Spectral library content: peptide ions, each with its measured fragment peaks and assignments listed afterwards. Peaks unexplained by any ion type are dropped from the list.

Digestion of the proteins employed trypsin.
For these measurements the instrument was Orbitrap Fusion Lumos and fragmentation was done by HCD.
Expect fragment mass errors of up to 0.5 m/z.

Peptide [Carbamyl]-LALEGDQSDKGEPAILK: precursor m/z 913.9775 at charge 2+
157.05 ... 253 b1+
228.03 ... 999 b2+
243.13 ... 148 y2-NH3+
260.19 ... 584 y2+
341.19 ... 398 b3+
373.26 ... 142 y3+
444.26 ... 143 y4+
470.28 ... 202 b4+
541.41 ... 738 y5+
542.37 ... 204 y5+ iso1
614.31 ... 191 a6+
670.54 ... 141 y6+ or y13-H2O++
679.52 ... 376 y13++
727.48 ... 459 y7+
743.85 ... 174 y14++
800.68 ... 638 y15++
836.20 ... 555 y16++
855.51 ... 341 y8+
856.48 ... 173 y8+ iso1
904.85 ... 224 precursor-H2O++
970.56 ... 177 y9+
1057.60 ... 261 y10+
1286.65 ... 607 b12+
1287.63 ... 258 b12+ iso1
1340.64 ... 164 y13-NH3+
1357.76 ... 765 y13+
1358.75 ... 341 y13+ iso1
1454.74 ... 244 b14+
1486.80 ... 388 y14+
1487.75 ... 338 y14+ iso1
Conf.: probable